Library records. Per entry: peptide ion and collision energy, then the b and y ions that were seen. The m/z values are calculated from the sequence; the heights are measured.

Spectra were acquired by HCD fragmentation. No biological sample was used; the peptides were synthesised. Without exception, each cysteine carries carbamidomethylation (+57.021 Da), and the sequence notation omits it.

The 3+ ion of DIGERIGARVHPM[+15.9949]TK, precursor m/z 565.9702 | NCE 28
147.113 ... 31 [y(1)]
229.118 ... 16 [b(2)]
248.160 ... 20 [y(2)]
484.767 ... 12 [b(9)++]
492.249 ... 22 [y(4)]
534.301 ... 7 [b(10)++]
602.831 ... 100 [b(11)++]
724.875 ... 25 [b(13)++]
734.396 ... 14 [y(13)++]
775.399 ... 13 [b(14)++]

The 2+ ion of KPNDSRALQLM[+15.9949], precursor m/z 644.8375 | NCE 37
166.053 ... 100 [y(1)]
226.155 ... 11 [b(2)]
279.137 ... 17 [y(2)]
455.225 ... 4 [b(4)]
505.773 ... 24 [b(9)++]
562.315 ... 9 [b(10)++]
580.790 ... 5 [y(10)++]
834.450 ... 11 [y(7)]
949.477 ... 5 [y(8)]
1010.538 ... 12 [b(9)]
1063.520 ... 15 [y(9)]
1160.573 ... 31 [y(10)]

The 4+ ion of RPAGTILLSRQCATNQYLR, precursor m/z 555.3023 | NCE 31
175.119 ... 27 [y(1)]
288.203 ... 15 [y(2)]
355.221 ... 13 [b(7)++]
382.220 ... 4 [b(4)]
411.763 ... 5 [b(8)++]
451.266 ... 27 [y(3)]
483.267 ... 55 [b(5)]
509.280 ... 4 [b(14)+++]
541.619 ... 5 [y(13)+++]
579.325 ... 18 [y(4)]
596.352 ... 97 [b(6)]
597.359 ... 28 [b(11)++]
655.325 ... 12 [y(10)++]
677.375 ... 15 [b(12)++]
693.368 ... 32 [y(5)]
698.841 ... 69 [y(11)++]
709.436 ... 33 [b(7)]
712.893 ... 12 [b(13)++]
755.383 ... 100 [y(12)++]
763.417 ... 15 [b(14)++]
794.416 ... 19 [y(6)]
811.925 ... 47 [y(13)++]
820.438 ... 10 [b(15)++]
865.453 ... 4 [y(7)]
884.468 ... 7 [b(16)++]

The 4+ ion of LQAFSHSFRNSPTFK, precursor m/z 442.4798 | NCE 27
147.113 ... 17 [y(1)]
242.150 ... 21 [b(2)]
294.181 ... 9 [y(2)]
313.187 ... 2 [b(3)]
407.544 ... 9 [y(10)+++]
436.555 ... 22 [y(11)+++]
485.577 ... 24 [y(12)+++]
492.282 ... 4 [y(4)]
498.767 ... 4 [y(8)++]
509.256 ... 100 [y(13)+++]
540.935 ... 8 [b(14)+++]
542.283 ... 37 [y(9)++]
551.943 ... 6 [y(14)+++]
579.314 ... 3 [y(5)]
610.812 ... 27 [y(10)++]
638.315 ... 1 [b(11)++]
654.328 ... 83 [y(11)++]
727.862 ... 26 [y(12)++]
737.365 ... 3 [b(13)++]
763.381 ... 6 [y(13)++]
1083.558 ... 3 [y(9)]

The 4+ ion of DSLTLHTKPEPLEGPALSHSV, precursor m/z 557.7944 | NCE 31
203.066 ... 26 [b(2)]
205.118 ... 11 [y(2)]
271.650 ... 5 [y(5)++]
316.150 ... 5 [b(3)]
342.177 ... 29 [y(3)]
355.695 ... 78 [y(7)++]
384.206 ... 19 [y(8)++]
407.215 ... 5 [b(11)+++]
417.198 ... 12 [b(4)]
429.209 ... 59 [y(4)]
530.282 ... 8 [b(5)]
542.293 ... 78 [y(5)]
561.793 ... 5 [b(10)++]
610.320 ... 11 [b(11)++]
613.330 ... 82 [y(6)]
638.342 ... 7 [y(18)+++]
666.862 ... 19 [b(12)++]
667.341 ... 21 [b(6)]
704.364 ... 4 [b(20)+++]
710.383 ... 31 [y(7)]
731.383 ... 21 [b(13)++]
759.894 ... 100 [b(14)++]
767.405 ... 33 [y(8)]
768.389 ... 17 [b(7)]
843.938 ... 16 [b(16)++]
896.447 ... 15 [y(9)]
1122.579 ... 13 [b(10)]

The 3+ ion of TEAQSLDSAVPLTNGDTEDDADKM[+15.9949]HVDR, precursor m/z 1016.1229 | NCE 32
175.119 ... 28 [y(1)]
231.098 ... 47 [b(2)]
290.146 ... 6 [y(2)]
302.135 ... 22 [b(3)]
430.193 ... 7 [b(4)]
517.225 ... 8 [b(5)]
526.273 ... 9 [y(4)]
745.336 ... 6 [b(7)]
781.823 ... 8 [y(13)++]
801.404 ... 10 [y(6)]
810.334 ... 13 [y(14)++]
917.879 ... 15 [y(16)++]
987.468 ... 9 [y(8)]
1022.947 ... 100 [y(18)++]
1072.482 ... 16 [y(19)++]
1102.495 ... 16 [y(9)]
1108.000 ... 7 [y(20)++]
1151.516 ... 12 [y(21)++]
1209.030 ... 10 [y(22)++]
1447.612 ... 7 [y(12)]

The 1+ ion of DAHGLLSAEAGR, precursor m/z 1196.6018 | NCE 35
175.119 ... 12 [y(1)]
232.140 ... 4 [y(2)]
303.178 ... 36 [y(3)]
324.130 ... 14 [b(3)]
381.152 ... 35 [b(4)]
432.220 ... 5 [y(4)]
494.236 ... 48 [b(5)]
503.257 ... 7 [y(5)]
590.289 ... 9 [y(6)]
607.320 ... 35 [b(6)]
694.352 ... 13 [b(7)]
703.373 ... 5 [y(7)]
765.389 ... 9 [b(8)]
816.457 ... 4 [y(8)]
873.479 ... 9 [y(9)]
894.432 ... 21 [b(9)]
965.469 ... 11 [b(10)]
1010.538 ... 6 [y(10)]
1022.490 ... 7 [b(11)]
1081.575 ... 100 [y(11)]

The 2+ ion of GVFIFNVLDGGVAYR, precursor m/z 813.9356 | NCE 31
157.097 ... 8 [b(2)]
175.119 ... 22 [y(1)]
304.166 ... 95 [b(3)]
338.182 ... 8 [y(2)]
409.219 ... 16 [y(3)]
417.250 ... 25 [b(4)]
564.318 ... 8 [b(5)]
565.309 ... 9 [y(5)]
622.331 ... 54 [y(6)]
737.358 ... 57 [y(7)]
777.429 ... 15 [b(7)]
850.442 ... 100 [y(8)]
949.510 ... 38 [y(9)]
1063.553 ... 72 [y(10)]
1210.621 ... 84 [y(11)]
1323.706 ... 14 [y(12)]

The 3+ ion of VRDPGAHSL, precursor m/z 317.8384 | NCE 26
110.071 ... 35 [H immonium]
132.102 ... 10 [y(1)]
186.106 ... 14 [b(3)++]
219.134 ... 7 [y(2)]
256.177 ... 10 [b(2)]
291.156 ... 7 [y(6)++]
356.193 ... 13 [y(3)]
371.204 ... 100 [b(3)]
426.720 ... 15 [y(8)++]
427.230 ... 12 [y(4)]
484.251 ... 24 [y(5)]
581.304 ... 8 [y(6)]

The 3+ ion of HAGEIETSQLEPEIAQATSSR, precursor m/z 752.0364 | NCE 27
175.119 ... 2 [y(1)]
198.087 ... 2 [b(4)++]
262.151 ... 3 [y(2)]
319.151 ... 4 [b(6)++]
349.183 ... 9 [y(3)]
369.674 ... 10 [b(7)++]
413.190 ... 5 [b(8)++]
450.231 ... 12 [y(4)]
477.220 ... 10 [b(9)++]
508.251 ... 8 [b(5)]
521.268 ... 19 [y(5)]
530.275 ... 83 [y(10)++]
533.762 ... 17 [b(10)++]
594.796 ... 4 [y(11)++]
598.283 ... 6 [b(11)++]
637.294 ... 14 [b(6)]
649.326 ... 17 [y(6)]
720.363 ... 34 [y(7)]
738.342 ... 13 [b(7)]
767.873 ... 2 [b(14)++]
803.391 ... 2 [b(15)++]
825.374 ... 6 [b(8)]
833.448 ... 15 [y(8)]
953.432 ... 41 [b(9)]
962.490 ... 6 [y(9)]
1059.543 ... 100 [y(10)]
1066.516 ... 13 [b(10)]
1188.585 ... 14 [y(11)]
1195.559 ... 41 [b(11)]
1301.670 ... 5 [y(12)]
1421.654 ... 3 [b(13)]